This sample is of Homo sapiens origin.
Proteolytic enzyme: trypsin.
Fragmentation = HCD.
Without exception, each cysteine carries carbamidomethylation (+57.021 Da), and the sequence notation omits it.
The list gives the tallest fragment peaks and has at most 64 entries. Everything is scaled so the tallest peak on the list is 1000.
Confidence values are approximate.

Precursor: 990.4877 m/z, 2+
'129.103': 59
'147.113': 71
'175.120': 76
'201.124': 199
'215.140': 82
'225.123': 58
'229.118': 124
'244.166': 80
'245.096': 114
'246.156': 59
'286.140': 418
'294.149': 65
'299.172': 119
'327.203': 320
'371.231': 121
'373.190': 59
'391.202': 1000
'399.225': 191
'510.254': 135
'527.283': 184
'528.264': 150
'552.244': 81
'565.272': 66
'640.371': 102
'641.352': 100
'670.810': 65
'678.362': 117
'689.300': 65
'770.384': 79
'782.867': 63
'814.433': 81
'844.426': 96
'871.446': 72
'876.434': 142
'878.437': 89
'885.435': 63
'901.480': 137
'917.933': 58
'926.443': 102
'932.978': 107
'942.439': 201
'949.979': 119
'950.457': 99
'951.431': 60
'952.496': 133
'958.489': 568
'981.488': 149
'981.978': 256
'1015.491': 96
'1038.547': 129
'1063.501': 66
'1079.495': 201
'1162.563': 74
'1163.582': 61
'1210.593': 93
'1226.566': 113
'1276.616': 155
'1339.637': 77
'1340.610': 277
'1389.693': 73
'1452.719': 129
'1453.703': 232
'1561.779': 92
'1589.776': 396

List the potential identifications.
DIGLQINFHGDELHPM(ox)K [99%]

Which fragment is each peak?
129.103 is y1-H2O; 147.113 is y1; 201.124 is a2; 229.118 is b2; 245.096 is PM(ox) internal; 286.140 is b3; 294.149 is y2; 299.172 is GLQ internal; 327.203 is y3-CH4SO; 371.231 is a4; 373.190 is y3-H2O; 391.202 is y3; 399.225 is b4; 510.254 is b5-NH3; 527.283 is b5; 528.264 is y4; 640.371 is b6; 641.352 is y5; 670.810 is y11(2+); 770.384 is y6; 782.867 is y13-NH3(2+); 876.434 is y15(2+); 878.437 is y8-CH4SO; 901.480 is b8; 932.978 is y16(2+); 942.439 is y8; 958.489 is prec-CH4SO(2+); 981.488 is prec-H2O(2+); 981.978 is prec-NH3(2+); 1038.547 is b9; 1079.495 is y9; 1162.563 is y10-CH4SO; 1210.593 is b11; 1226.566 is y10; 1276.616 is y11-CH4SO; 1339.637 is b12; 1340.610 is y11; 1389.693 is y12-CH4SO; 1452.719 is b13; 1453.703 is y12; 1561.779 is a14; 1589.776 is b14